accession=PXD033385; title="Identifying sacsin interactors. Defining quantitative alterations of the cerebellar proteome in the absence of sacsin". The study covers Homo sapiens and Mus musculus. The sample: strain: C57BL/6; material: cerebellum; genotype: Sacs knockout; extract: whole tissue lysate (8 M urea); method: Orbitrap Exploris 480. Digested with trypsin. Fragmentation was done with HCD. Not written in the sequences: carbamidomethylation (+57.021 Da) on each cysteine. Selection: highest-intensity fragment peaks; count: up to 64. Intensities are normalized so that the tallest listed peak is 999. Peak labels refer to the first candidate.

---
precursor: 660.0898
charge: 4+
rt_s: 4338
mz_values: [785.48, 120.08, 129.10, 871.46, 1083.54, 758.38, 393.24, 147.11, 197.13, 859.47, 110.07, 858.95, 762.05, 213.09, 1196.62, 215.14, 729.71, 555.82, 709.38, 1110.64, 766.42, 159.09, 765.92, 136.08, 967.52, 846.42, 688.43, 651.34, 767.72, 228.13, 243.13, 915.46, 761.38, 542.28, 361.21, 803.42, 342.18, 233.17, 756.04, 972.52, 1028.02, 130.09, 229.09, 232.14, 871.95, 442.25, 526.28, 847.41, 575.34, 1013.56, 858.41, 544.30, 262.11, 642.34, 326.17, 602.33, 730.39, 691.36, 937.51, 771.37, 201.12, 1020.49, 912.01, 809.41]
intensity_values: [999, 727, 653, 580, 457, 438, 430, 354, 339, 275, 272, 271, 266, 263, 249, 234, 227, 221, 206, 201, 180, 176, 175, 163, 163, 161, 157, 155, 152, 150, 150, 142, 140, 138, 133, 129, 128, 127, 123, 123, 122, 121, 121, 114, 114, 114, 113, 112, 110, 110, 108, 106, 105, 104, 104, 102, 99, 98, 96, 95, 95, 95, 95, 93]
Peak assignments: no ion series assigned
Possible peptides: no confident match